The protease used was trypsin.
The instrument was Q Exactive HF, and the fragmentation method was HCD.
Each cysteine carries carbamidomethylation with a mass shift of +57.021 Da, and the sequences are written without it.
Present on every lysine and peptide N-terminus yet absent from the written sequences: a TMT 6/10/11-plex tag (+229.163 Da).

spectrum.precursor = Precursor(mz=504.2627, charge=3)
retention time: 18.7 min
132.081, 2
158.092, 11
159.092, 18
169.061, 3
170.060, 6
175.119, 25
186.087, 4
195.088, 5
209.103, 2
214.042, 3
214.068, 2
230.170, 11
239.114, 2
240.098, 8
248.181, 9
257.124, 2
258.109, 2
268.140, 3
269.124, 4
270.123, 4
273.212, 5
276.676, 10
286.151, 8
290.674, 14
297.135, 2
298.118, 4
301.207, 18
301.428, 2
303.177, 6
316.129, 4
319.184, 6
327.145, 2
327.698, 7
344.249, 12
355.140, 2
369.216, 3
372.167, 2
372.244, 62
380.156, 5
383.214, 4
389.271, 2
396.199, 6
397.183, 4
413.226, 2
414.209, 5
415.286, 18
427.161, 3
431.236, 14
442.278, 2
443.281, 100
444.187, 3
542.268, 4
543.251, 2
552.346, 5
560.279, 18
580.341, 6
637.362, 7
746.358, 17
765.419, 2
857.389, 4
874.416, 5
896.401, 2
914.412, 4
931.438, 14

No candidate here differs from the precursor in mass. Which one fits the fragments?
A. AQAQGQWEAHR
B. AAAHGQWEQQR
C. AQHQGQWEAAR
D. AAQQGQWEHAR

The answer is AAAHGQWEQQR, option B. Match counts for b and y ions: 3 for A, 16 for B, 2 for C and 4 for D.

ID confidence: 99%
Ions assigned: 158.092 = y1-NH3 | 159.092 = immonium W | 175.119 = y1 | 186.087 = internal GQ | 195.088 = internal HG | 209.103 = internal AH | 230.170 = tag ion | 240.098 = internal EQ-H2O | 257.124 = internal QQ | 258.109 = internal EQ | 273.212 = a1 | 286.151 = y2-NH3 | 290.674 = b4^2+ | 298.118 = internal WE-H2O | 301.207 = b1 | 303.177 = y2 | 316.129 = internal WE | 319.184 = b5^2+ | 344.249 = a2 | 372.167 = internal GQW | 372.244 = b2 | 383.214 = b6^2+ | 413.226 = y3-H2O | 414.209 = y3-NH3 | 415.286 = a3 | 431.236 = y3 | 443.281 = b3 | 444.187 = internal QWE | 542.268 = y4-H2O | 543.251 = y4-NH3 | 552.346 = a4 | 560.279 = y4 | 580.341 = b4 | 637.362 = b5 | 746.358 = y5 | 765.419 = b6 | 857.389 = y6-NH3 | 874.416 = y6 | 914.412 = y7-NH3 | 931.438 = y7